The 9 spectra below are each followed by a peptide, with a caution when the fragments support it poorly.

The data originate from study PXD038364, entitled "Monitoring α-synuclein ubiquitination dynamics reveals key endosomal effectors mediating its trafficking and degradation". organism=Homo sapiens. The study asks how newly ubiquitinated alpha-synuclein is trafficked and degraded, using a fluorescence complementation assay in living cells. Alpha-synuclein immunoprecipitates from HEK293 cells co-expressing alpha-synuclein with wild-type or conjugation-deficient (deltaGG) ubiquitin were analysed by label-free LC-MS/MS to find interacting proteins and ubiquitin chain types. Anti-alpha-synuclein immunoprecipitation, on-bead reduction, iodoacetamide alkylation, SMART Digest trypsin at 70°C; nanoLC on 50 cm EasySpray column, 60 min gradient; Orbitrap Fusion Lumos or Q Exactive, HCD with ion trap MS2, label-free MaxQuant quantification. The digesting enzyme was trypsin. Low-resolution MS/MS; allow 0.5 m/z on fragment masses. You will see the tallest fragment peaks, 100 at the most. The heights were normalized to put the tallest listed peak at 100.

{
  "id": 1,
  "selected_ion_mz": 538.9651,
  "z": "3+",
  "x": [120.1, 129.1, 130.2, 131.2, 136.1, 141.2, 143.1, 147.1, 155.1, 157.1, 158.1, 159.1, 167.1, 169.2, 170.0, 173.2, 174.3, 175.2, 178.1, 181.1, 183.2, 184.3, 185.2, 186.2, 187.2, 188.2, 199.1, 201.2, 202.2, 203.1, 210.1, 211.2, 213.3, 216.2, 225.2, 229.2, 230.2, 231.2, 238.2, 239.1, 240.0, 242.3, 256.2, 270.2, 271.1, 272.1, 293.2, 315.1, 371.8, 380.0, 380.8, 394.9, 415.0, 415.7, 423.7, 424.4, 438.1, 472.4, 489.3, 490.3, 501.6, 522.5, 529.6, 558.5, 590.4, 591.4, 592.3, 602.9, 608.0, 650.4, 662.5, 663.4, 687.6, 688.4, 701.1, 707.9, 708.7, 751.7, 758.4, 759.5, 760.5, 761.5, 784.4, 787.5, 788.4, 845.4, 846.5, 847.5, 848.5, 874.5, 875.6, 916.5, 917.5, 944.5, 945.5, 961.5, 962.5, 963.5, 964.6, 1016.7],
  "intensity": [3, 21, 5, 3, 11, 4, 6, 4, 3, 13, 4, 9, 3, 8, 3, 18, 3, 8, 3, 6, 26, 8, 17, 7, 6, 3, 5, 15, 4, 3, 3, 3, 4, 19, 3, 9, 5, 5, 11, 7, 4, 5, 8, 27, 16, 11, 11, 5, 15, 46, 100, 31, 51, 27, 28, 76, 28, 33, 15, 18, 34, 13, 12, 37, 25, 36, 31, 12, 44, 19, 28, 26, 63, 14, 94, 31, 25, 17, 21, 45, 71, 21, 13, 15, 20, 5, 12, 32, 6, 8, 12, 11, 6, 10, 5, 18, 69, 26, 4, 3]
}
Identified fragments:
175.2,y1 +R
687.6,y6
501.6,y9++ +SIN
315.1,b3 +SNL
157.1,y1-H2O
688.4,y6 13C
Assignment: SNLSIVSINTVSQPR
Certainty: tentative, 45%

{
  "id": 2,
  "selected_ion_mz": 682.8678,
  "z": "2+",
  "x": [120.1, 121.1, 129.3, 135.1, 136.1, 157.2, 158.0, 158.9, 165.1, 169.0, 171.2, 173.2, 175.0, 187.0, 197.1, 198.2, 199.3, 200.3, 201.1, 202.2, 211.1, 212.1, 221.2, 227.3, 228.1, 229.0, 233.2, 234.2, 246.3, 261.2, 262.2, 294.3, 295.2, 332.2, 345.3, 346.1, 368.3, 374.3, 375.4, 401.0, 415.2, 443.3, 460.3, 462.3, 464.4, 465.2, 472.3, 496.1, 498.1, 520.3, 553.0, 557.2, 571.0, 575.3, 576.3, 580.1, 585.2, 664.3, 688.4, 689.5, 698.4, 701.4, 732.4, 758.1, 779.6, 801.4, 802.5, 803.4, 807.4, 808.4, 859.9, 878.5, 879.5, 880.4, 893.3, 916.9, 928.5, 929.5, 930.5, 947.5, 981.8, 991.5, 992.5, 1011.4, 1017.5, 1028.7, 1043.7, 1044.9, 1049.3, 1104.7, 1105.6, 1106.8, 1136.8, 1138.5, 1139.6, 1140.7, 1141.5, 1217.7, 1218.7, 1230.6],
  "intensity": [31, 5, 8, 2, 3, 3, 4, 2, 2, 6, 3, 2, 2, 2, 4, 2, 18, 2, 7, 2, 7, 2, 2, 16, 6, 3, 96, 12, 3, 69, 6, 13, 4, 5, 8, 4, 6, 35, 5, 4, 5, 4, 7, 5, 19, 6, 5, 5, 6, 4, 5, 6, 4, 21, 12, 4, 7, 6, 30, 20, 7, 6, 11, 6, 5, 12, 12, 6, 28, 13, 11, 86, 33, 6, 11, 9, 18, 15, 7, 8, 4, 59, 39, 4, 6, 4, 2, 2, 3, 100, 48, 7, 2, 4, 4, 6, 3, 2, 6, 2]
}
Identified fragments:
294.3,y2 +FK
464.4,y4 +GL
807.4,y6 +C[+125.0477]D
878.5,y7 +A
991.5,y8 +L
1104.7,y9 +L
261.2,b2 +FI
374.3,b3 +L
1218.7,b10
233.2,a2
375.4,b3 13C
808.4,y6 13C
879.5,y7 13C
992.5,y8 13C
1105.6,y9 13C
Assignment: FILLAC[+125.0477]DGLFK
Certainty: good, 90%
Taxon: Homo sapiens

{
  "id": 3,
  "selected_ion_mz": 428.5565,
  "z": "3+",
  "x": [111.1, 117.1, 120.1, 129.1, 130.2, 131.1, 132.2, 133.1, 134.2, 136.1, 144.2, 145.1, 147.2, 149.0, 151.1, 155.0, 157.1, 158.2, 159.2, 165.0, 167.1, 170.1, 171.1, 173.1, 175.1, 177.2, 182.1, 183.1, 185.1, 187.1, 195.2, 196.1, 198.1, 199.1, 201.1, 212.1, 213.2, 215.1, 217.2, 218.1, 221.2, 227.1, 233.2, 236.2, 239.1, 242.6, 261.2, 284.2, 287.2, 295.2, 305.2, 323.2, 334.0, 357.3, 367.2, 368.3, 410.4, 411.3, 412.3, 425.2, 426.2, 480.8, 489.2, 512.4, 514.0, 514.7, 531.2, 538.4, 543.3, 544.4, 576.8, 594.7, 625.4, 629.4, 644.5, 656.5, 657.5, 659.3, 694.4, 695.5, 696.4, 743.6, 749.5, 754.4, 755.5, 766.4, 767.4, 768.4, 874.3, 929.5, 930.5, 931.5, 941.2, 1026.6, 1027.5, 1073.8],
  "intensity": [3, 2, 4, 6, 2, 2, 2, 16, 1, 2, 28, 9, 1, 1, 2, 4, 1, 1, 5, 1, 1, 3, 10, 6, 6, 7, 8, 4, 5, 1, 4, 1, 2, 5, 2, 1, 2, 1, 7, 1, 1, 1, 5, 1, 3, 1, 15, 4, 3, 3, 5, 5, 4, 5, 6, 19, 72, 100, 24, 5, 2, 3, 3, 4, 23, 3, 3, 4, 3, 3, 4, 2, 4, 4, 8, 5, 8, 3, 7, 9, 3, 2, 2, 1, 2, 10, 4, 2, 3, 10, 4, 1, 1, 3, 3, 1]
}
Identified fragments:
175.1,y1 +R
425.2,y3 +HL
538.4,y4 +L
766.4,y5 +C[+125.0477]
929.5,y6 +Y
1026.6,y7 +P
514.0,y7++
171.1,b2 +IG
767.4,y5 13C
930.5,y6 13C
Assignment: IGSPYC[+125.0477]LHLR
Certainty: good, 90%
Taxon: Homo sapiens

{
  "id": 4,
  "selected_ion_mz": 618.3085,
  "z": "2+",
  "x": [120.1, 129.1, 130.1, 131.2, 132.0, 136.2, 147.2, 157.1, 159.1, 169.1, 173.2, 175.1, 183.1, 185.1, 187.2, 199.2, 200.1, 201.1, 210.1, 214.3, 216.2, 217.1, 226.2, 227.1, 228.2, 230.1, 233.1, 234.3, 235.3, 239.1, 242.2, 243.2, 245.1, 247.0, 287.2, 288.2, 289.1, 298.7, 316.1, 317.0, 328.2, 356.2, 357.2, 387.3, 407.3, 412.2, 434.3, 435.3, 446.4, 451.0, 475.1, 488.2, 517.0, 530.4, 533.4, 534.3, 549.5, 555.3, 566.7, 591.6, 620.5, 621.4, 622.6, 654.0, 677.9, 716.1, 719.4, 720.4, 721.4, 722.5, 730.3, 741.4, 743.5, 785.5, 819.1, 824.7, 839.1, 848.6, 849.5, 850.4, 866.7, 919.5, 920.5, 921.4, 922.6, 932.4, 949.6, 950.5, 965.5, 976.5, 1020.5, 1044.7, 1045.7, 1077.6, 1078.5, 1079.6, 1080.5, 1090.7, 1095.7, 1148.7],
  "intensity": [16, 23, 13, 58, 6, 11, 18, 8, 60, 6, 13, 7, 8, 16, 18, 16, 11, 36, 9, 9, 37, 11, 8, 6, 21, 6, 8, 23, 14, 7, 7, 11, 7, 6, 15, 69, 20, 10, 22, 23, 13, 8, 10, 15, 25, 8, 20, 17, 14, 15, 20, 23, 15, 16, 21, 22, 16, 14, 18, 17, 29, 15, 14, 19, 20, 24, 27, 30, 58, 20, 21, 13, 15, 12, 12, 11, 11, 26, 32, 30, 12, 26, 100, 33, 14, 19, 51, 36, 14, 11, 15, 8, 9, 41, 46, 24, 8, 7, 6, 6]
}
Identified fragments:
147.2,y1 +K
407.3,y3 +FL
549.5,y5 +AA
620.5,y6 +A
721.4,y7 +T
949.6,y8 +C[+125.0477]
1020.5,y9 +A
1077.6,y10 +G
1148.7,y11 +A
159.1,b2 +SA
216.2,b3 +G
287.2,b4 +A
976.5,b10
129.1,y1-H2O
242.2,y2-H2O
131.2,a2
120.1,imm(F)
621.4,y6 13C
722.5,y7 13C
950.5,y8 13C
Assignment: SAGAC[+125.0477]TAAAFLK
Certainty: good, 90%
Taxon: Homo sapiens

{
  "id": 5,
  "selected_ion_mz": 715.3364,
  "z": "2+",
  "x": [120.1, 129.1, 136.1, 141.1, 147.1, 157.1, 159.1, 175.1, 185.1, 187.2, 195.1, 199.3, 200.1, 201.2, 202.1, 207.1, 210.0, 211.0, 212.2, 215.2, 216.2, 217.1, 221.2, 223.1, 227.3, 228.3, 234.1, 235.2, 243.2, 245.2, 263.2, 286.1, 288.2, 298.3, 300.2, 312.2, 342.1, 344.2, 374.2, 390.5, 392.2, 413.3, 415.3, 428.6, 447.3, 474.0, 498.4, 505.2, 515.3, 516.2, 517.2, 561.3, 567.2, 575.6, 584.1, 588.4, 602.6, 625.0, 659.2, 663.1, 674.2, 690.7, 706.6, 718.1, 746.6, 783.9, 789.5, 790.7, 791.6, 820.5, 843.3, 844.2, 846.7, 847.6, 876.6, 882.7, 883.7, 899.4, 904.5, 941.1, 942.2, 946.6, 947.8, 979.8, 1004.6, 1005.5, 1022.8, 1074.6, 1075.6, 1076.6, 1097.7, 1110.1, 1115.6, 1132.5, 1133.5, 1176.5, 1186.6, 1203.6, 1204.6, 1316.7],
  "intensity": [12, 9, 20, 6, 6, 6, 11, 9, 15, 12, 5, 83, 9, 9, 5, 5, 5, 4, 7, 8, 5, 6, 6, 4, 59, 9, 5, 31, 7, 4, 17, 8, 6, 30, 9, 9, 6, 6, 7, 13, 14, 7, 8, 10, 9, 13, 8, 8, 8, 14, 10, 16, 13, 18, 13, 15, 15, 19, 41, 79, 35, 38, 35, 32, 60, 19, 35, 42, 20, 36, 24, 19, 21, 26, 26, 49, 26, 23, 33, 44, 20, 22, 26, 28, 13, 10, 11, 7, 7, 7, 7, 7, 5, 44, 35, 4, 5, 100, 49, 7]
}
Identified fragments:
175.1,y1 +R
561.3,y5
674.2,y6 +L
789.5,y7 +D
904.5,y8 +D
1132.5,y9 +C[+125.0477]
1203.6,y10 +A
1316.7,y11 +L
659.2,y11++
227.3,b2 +IL
298.3,b3 +A
157.1,y1-H2O
300.2,y3-NH3
1115.6,y9-NH3
1186.6,y10-NH3
199.3,a2
706.6,parent-H2O++
1133.5,y9 13C
1204.6,y10 13C
Assignment: ILAC[+125.0477]DDLDEAAR
Certainty: good, 90%
Taxon: Homo sapiens

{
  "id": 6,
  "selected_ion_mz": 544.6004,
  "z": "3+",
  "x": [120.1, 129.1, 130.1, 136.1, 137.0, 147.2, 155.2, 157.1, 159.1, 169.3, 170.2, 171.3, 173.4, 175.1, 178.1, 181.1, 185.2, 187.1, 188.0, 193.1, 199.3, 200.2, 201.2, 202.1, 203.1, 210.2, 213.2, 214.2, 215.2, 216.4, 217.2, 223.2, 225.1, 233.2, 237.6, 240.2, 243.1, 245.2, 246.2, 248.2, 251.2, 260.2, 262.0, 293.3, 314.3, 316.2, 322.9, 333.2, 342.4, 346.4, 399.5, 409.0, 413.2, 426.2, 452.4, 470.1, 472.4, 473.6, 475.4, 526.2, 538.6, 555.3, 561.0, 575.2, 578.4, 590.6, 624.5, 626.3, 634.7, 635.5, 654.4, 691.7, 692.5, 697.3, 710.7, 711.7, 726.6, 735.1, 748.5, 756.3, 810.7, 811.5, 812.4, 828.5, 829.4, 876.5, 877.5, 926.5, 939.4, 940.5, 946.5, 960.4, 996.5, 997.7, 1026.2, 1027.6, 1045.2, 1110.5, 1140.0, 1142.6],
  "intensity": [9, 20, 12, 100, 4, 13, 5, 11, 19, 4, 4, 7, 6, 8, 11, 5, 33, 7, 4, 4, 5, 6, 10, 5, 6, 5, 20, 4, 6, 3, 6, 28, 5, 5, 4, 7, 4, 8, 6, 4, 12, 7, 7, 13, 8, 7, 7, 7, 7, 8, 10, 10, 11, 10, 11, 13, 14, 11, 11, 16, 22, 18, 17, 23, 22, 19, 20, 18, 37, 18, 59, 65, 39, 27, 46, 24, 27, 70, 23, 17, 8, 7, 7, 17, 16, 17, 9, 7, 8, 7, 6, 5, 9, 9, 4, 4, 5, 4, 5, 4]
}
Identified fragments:
147.2,y1 +K
260.2,y2 +I
939.4,y7
996.5,y8 +G
555.3,y9++ +L
634.7,y11++ +SA
691.7,y12++ +N
735.1,y13++ +S
251.2,b2 +YS
129.1,y1-H2O
223.2,a2
538.6,parent-H2O+++
136.1,imm(Y)
Assignment: YSNSALGHVNC[+125.0477]TIK
Certainty: good, 90%
Taxon: Homo sapiens

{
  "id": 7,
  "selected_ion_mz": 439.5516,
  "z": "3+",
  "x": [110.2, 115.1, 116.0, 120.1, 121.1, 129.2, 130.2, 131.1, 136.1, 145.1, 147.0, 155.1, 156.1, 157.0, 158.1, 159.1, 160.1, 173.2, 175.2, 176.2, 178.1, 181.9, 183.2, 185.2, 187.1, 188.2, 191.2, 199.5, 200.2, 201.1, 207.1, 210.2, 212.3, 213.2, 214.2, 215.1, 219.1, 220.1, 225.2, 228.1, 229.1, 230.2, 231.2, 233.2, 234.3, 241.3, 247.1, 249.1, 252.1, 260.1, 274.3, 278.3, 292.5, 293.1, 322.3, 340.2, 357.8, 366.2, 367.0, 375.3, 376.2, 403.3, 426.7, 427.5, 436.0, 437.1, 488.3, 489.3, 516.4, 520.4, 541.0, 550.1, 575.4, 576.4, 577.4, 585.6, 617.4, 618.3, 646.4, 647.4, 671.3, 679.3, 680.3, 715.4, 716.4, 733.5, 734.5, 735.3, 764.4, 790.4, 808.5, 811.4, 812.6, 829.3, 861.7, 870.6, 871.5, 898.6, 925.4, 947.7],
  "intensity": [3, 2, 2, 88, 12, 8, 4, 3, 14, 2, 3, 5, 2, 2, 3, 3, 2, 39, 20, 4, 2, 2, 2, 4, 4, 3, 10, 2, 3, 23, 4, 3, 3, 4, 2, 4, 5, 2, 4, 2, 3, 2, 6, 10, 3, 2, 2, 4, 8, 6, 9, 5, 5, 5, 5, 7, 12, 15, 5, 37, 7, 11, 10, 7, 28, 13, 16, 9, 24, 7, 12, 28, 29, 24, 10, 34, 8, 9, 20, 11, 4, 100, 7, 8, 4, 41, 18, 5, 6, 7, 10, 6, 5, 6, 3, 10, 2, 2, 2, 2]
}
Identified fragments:
175.2,y1 +R
274.3,y2 +V
375.3,y3 +T
488.3,y4 +L
575.4,y5 +S
646.4,y6 +A
733.5,y7 +S
870.6,y8 +H
436.0,y8++
550.1,y9++ +C[+125.0477]
585.6,y10++ +A
219.1,b2 +FA
671.3,b5 +C[+125.0477]HS
829.3,b7 +AS
158.1,y1-NH3
426.7,y8-H2O++
541.0,y9-H2O++
201.1,b2-H2O
811.4,b7-H2O
191.2,a2
120.1,imm(F)
376.2,y3 13C
647.4,y6 13C
734.5,y7 13C
871.5,y8 13C
Assignment: FAC[+125.0477]HSASLTVR
Certainty: good, 90%
Taxon: Homo sapiens

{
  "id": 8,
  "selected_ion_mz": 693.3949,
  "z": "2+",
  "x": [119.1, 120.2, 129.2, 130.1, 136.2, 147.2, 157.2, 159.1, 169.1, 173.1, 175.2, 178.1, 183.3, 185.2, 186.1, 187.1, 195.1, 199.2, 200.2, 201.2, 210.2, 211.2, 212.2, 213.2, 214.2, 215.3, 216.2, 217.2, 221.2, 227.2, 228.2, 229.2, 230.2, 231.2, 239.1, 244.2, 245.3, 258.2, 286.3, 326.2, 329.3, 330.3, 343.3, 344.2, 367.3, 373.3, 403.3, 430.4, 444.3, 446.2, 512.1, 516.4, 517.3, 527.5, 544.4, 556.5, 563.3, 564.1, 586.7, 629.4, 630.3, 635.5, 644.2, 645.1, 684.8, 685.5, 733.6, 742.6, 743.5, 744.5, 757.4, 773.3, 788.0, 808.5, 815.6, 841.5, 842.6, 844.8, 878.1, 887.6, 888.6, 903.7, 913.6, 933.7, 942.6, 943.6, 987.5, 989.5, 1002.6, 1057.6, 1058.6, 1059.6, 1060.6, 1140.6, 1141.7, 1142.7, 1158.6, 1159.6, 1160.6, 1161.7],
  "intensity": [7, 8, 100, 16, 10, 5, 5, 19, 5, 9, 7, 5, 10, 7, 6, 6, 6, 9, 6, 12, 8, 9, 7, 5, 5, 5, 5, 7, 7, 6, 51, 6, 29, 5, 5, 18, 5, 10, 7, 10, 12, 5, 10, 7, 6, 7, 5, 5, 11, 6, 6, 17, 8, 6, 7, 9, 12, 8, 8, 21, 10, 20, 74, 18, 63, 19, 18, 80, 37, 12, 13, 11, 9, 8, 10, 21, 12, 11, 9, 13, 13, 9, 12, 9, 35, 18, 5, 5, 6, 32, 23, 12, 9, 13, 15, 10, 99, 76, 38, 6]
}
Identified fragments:
175.2,y1 +R
403.3,y2 +C[+125.0477]
516.4,y3 +L
629.4,y4 +I
742.6,y5 +L
841.5,y6 +V
942.6,y7 +T
1057.6,y8 +D
1158.6,y9 +T
228.2,b2 +VK
329.3,b3 +T
444.3,b4 +D
757.4,b7 +TVL
157.2,y1-H2O
1140.6,y9-H2O
210.2,b2-H2O
211.2,b2-NH3
527.5,b5-H2O
644.2,y10++ or b6
684.8,parent-H2O++
630.3,y4 13C
743.5,y5 13C
842.6,y6 13C
943.6,y7 13C
1058.6,y8 13C
1159.6,y9 13C
Assignment: VKTDTVLILC[+125.0477]R
Certainty: good, 90%
Taxon: Homo sapiens

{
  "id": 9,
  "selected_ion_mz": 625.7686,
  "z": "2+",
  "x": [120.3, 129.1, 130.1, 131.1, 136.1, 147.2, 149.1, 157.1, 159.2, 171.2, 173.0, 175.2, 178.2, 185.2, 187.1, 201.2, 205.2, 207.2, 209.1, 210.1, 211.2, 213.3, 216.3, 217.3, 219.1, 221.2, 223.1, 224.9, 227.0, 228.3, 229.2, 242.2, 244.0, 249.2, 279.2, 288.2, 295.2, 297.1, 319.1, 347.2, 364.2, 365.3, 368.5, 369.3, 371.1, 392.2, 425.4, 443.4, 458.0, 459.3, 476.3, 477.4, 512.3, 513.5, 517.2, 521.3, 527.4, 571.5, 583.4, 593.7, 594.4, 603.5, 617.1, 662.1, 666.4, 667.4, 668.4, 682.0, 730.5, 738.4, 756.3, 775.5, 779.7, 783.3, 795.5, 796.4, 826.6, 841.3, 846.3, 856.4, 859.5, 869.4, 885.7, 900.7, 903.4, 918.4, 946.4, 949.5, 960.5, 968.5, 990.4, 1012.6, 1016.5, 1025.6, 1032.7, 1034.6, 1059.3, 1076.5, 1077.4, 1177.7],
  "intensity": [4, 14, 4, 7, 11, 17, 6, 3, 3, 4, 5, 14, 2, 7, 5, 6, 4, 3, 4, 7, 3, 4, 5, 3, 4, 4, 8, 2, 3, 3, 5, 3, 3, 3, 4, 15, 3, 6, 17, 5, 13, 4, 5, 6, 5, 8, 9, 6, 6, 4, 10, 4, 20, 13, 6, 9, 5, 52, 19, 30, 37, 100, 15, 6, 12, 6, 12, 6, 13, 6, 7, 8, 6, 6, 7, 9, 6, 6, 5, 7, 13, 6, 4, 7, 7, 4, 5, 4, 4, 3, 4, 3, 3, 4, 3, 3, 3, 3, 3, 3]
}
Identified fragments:
175.2,y1 +R
288.2,y2 +L
425.4,y3 +H
512.3,y4 +S
583.4,y5 +A
730.5,y6 +M[+15.9949]
859.5,y7 +E
392.2,b2 +C[+125.0477]Y
521.3,b3 +E
668.4,b4 +M[+15.9949]
1076.5,b8
201.2,a1
364.2,a2
617.1,parent-H2O++
136.1,imm(Y)
Assignment: C[+125.0477]YEM[+15.9949]ASHLR
Certainty: good, 90%
Taxon: Homo sapiens